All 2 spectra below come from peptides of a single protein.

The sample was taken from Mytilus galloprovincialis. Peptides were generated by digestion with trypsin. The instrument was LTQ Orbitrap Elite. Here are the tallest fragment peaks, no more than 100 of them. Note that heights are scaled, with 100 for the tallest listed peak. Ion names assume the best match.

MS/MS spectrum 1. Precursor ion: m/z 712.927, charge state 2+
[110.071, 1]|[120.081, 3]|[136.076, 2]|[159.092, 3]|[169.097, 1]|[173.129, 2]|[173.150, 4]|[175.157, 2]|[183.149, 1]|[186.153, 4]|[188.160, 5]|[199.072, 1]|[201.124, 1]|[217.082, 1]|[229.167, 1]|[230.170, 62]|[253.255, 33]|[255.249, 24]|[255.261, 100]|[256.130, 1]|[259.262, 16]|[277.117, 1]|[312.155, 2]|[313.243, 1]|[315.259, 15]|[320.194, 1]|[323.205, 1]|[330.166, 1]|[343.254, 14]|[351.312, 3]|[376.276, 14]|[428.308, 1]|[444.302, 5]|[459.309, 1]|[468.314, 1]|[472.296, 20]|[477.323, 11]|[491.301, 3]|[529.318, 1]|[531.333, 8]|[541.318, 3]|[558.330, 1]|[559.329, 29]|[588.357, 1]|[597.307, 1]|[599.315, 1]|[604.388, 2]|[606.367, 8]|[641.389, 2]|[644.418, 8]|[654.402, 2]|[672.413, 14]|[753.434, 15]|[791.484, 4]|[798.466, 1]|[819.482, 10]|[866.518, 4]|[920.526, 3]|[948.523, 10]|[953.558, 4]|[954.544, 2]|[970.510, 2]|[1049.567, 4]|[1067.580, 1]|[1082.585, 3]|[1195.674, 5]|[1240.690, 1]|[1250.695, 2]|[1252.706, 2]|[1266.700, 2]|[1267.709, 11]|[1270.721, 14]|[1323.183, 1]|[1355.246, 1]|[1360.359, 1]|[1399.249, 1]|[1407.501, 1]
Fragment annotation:
imm. F: 120.08
intact tag: 230.17
int. ESI-H2O: 312.16
a(1): 315.26
int. ESI: 330.17
b(1): 343.25
y(1): 376.28
a(2): 444.30
y(2)-H2O: 459.31
b(2): 472.30
y(2): 477.32
a(3): 531.33
b(3)-H2O: 541.32
b(3): 559.33
y(3)-H2O: 588.36
y(3): 606.37
a(4): 644.42
b(4)-H2O: 654.40
b(4): 672.41
y(4): 753.43
a(5): 791.48
b(5): 819.48
y(5): 866.52
a(6): 920.53
b(6): 948.52
y(6): 953.56
b(7): 1049.57
y(7): 1082.59
Candidate: [TMT6plex]-LESIFETK[TMT6plex]
Estimated confidence: 0.99

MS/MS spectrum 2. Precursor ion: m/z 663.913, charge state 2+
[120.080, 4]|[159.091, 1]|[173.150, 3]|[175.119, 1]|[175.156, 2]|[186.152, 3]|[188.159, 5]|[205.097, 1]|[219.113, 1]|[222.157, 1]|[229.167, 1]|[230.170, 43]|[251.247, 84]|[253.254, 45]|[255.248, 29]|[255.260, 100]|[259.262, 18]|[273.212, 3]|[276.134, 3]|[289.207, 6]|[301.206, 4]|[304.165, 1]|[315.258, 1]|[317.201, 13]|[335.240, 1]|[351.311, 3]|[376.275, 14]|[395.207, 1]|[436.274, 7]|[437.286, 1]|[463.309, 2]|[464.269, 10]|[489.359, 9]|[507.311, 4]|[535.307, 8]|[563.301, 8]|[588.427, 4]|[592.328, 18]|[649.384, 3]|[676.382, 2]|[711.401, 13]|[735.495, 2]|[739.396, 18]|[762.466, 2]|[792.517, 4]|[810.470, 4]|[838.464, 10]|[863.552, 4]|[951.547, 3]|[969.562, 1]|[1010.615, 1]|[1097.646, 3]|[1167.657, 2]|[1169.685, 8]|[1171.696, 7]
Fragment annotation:
imm. F: 120.08
intact tag: 230.17
int. FAG: 276.13
a(1): 289.21
int. GFV: 304.17
b(1): 317.20
y(1): 376.28
a(2): 436.27
b(2): 464.27
y(2): 489.36
a(3): 507.31
b(3): 535.31
y(3): 588.43
b(4): 592.33
a(5): 711.40
y(4): 735.50
b(5): 739.40
y(5): 792.52
a(6): 810.47
b(6): 838.46
y(6): 863.55
b(7): 951.55
y(7): 1010.62
Candidate: [TMT6plex]-SFAGFVLK[TMT6plex]
Estimated confidence: 0.99

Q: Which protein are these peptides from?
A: Uncharacterized protein (MGAL_10B032349, A0A8B6FAJ5).

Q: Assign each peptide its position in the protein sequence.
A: SFAGFVLK (71-78), LESIFETK (143-150).

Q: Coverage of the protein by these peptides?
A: A total of 16 of 245 residues (7%).